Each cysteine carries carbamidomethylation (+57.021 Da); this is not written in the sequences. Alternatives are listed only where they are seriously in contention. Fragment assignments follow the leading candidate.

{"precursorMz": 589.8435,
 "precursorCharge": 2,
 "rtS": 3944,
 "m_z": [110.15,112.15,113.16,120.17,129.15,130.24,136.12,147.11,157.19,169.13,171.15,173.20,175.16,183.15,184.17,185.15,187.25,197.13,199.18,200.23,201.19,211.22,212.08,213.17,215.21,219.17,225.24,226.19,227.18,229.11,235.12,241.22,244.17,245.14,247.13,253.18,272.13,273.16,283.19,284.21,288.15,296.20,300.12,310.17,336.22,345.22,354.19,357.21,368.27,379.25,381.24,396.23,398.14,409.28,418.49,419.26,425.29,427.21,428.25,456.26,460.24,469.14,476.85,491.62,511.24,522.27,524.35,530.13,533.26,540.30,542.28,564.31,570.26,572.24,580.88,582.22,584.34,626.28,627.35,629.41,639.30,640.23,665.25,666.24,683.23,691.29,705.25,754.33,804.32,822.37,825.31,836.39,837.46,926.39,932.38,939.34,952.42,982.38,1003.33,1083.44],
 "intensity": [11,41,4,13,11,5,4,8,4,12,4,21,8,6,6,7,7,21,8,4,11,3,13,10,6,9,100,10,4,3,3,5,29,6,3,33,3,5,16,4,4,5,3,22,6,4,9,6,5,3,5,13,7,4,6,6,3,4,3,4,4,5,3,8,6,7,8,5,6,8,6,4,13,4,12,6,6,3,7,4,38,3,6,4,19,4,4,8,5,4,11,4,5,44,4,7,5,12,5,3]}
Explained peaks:
y1	147.11
y2	244.17
y3	357.21
y5	542.28
y6	639.30
y7	754.33
y8	825.31
y9	926.39
b2	253.18
b3	354.19
b4	425.29
b5	540.30
b8	822.37
y1-H2O	129.15
b2-H2O	235.12
b3-H2O	336.22
b5-H2O	522.27
b8-H2O	804.32
a1	112.15
a2	225.24
precursor-H2O²⁺	580.88
y6 isotope	640.23
Leading candidate: [+26.0157]-LLTADPNALPK (low, 60%)
Neutral mass: 1177.672 Da

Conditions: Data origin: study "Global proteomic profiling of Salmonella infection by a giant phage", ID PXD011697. The sample is from Salmonella phage SPN3US. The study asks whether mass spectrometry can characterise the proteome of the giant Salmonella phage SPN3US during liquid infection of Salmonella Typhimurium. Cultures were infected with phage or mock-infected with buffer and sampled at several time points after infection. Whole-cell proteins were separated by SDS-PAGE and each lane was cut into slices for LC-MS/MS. Experimental condition: material: cells; medium: M9CA medium with glucose. Enzyme: trypsin. Recorded on Orbitrap Fusion Lumos. Fragment masses are of low resolution, good to about 0.5 m/z.